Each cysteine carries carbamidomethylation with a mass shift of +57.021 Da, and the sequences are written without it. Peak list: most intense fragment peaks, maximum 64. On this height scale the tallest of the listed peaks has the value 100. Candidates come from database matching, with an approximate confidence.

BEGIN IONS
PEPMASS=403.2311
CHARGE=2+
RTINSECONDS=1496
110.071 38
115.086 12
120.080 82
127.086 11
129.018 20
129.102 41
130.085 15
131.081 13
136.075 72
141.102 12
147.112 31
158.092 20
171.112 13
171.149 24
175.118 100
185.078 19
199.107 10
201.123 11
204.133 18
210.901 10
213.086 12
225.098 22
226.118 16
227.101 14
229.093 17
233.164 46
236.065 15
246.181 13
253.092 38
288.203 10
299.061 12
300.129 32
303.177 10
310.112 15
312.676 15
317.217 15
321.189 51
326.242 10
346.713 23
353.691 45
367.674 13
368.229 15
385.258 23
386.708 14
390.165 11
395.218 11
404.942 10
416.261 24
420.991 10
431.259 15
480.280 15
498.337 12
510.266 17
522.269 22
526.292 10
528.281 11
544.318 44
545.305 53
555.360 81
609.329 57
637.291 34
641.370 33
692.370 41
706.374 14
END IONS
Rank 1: IFNGGAVK
Confidence: 99%
Modified residues: none; Formula: C37H60N10O10; Calculated mass: 804.4494 Da; Error: -2.2 ppm; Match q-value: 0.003; Order not shown by the fragments: none
Peak labels: 120.080 [immonium F] | 129.102 [y1-H2O] | 130.085 [y1-NH3] | 147.112 [y1] | 229.093 [internal NGG] | 233.164 [a2] | 246.181 [y2] | 300.129 [internal NGGA] | 317.217 [y3] | 431.259 [y5] | 528.281 [y6-NH3] | 545.305 [y6] | 692.370 [y7]

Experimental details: Digestion of the proteins employed trypsin. Measured on Q Exactive HF-X.